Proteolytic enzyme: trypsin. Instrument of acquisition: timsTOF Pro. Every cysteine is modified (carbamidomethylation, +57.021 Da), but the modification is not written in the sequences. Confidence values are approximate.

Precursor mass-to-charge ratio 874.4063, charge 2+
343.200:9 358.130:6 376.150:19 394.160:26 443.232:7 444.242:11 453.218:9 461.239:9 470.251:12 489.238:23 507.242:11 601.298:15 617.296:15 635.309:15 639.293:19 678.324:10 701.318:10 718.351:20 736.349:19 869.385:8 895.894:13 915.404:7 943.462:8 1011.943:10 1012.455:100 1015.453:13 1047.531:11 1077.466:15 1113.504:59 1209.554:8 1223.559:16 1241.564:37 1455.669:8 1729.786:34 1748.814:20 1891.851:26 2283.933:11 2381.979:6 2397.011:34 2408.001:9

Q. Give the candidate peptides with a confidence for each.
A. EYTIQTPFEGEFMR (almost certain)

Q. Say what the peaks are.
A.
343.200	int. TIQ
376.150	b3-H2O
394.160	b3
444.242	int. TIQT
489.238	b4-H2O
507.242	b4
617.296	b5-H2O
635.309	b5
639.293	y5
736.349	b6
915.404	y7
1012.455	y8
1113.504	y9
1223.559	y10-H2O
1241.564	y10

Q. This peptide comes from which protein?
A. Cytochrome c-type biogenesis protein CcsB (SAMN05444388_11031, A0A1M5SLW5), residues 236 to 249.